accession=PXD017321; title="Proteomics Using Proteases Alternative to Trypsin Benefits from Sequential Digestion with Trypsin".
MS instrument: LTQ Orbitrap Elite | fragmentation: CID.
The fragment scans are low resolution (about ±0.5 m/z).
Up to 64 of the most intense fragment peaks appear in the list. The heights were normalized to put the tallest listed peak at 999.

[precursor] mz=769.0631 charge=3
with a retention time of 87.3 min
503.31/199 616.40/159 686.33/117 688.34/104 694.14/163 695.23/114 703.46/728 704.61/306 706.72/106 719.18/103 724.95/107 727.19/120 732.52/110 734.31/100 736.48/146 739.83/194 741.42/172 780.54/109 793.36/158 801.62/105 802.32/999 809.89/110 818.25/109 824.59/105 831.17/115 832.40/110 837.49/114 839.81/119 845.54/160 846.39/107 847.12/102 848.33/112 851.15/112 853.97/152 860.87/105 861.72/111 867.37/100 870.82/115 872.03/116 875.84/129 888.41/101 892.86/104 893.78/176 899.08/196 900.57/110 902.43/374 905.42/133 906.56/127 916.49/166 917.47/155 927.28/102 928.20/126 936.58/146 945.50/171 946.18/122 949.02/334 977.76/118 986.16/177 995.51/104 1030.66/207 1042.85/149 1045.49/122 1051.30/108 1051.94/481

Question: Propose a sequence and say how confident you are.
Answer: DTLSKDQELTEENVSISVIGK (99%)

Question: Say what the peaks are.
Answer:
  503.31 y5
  616.40 y6
  703.46 y7
  916.49 y9
  845.54 b15²⁺
  902.43 b16²⁺
  1051.94 b19²⁺
  802.32 y8 or b14²⁺
  704.61 y7 13C

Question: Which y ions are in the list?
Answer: y5, y6, y7 and y9.

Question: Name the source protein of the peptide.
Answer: Probable proteasome subunit alpha type-6 (SPAC6G10.04c, O14250), residues 197 to 217.

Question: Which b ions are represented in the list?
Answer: b15, b16 and b19.

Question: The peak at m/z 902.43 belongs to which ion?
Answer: At m/z 902.43 the ion is b16²⁺, which denotes the first 16 residues (DTLSKDQELTEENVSI), charge 2+.